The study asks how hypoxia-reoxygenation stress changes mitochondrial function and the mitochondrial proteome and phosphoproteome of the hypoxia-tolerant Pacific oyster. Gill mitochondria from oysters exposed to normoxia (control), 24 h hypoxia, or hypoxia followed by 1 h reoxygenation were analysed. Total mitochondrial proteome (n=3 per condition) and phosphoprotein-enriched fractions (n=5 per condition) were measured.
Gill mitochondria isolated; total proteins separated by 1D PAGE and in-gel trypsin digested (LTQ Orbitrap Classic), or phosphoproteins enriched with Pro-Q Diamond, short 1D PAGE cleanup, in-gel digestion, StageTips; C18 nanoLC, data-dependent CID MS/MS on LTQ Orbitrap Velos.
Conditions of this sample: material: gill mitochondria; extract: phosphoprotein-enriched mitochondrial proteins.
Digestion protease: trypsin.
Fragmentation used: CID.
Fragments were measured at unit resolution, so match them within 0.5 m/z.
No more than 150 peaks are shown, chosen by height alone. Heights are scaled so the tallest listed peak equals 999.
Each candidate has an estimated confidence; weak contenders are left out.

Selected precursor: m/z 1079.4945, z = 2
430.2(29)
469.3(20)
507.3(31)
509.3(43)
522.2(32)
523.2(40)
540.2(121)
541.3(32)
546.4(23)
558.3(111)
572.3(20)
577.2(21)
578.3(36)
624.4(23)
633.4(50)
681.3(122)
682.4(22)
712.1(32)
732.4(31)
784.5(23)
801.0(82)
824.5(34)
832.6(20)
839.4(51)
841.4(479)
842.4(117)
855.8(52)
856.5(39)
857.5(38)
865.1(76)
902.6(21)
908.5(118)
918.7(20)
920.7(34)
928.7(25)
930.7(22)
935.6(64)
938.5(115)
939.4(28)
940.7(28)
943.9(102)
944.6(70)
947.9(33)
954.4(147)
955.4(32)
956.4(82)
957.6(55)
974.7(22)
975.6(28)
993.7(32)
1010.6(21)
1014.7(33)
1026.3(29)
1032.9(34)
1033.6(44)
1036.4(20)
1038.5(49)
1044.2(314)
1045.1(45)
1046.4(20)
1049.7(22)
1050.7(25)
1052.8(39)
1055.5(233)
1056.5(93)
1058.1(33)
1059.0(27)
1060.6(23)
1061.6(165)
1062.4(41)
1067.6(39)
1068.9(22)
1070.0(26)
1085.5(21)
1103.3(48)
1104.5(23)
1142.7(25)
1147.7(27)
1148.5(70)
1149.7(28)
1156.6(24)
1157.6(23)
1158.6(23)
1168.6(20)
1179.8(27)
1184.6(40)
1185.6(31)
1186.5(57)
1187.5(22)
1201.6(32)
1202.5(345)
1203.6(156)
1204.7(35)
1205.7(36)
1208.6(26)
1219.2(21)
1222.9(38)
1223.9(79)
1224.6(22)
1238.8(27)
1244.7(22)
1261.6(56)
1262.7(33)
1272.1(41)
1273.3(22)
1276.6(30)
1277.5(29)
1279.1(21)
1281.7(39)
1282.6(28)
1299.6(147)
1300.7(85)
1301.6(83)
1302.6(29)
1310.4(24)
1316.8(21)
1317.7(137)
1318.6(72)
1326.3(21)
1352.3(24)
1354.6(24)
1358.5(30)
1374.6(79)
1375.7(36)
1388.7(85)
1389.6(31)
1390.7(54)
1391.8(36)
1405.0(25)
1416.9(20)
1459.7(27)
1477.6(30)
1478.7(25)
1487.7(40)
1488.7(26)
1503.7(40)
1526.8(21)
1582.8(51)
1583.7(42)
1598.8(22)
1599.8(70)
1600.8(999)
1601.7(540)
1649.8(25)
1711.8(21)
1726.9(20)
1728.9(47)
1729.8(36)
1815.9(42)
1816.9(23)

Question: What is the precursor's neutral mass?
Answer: By the relation M = (m/z − 1.00728) × 2, M is 2156.974 Da.

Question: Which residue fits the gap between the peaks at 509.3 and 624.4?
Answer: Gap: 115.1 | Match: aspartate (D) | Residue mass: 115.0

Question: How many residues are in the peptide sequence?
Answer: Its length is 20 residues.

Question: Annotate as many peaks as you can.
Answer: {"509.3": "y4", "624.4": "y5", "681.3": "y6", "841.4": "y7", "954.4": "y8", "1055.5": "y9", "1202.5": "y10", "1301.6": "y11", "1388.7": "y12", "1503.7": "y13", "1600.8": "y14", "801.0": "y14(2+)", "1815.9": "y16", "908.5": "y16(2+)", "943.9": "y17(2+)", "430.2": "b5", "558.3": "b6", "956.4": "b10", "1317.7": "b13", "1477.6": "b14", "1649.8": "b16", "1038.5": "y9-NH3", "1184.6": "y10-H2O", "1582.8": "y14-H2O", "1711.8": "y15-NH3", "540.2": "b6-H2O", "839.4": "b9-H2O", "938.5": "b10-H2O", "1085.5": "b11-H2O", "1186.5": "b12-H2O", "1299.6": "b13-H2O", "1459.7": "b14-H2O", "682.4": "y6 M+1", "842.4": "y7 M+1", "955.4": "y8 M+1", "957.6": "b10 M+1", "1056.5": "y9 M+1", "1203.6": "y10 M+1", "1300.7": "b13-H2O M+1", "1302.6": "y11 M+1", "1318.6": "b13 M+1", "1389.6": "y12 M+1", "1478.7": "b14 M+1", "1601.7": "y14 M+1", "1816.9": "y16 M+1"}

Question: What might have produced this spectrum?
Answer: DGVASQPDSVFTIC[Carbamidomethyl]GDTFNK, probability 99%

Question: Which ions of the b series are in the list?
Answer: b5, b6, b10, b13, b14 and b16.

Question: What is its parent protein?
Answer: LRAT domain-containing protein (A0A8W8L4B6), residues 121 to 140; number of other genes with the same peptide: 1.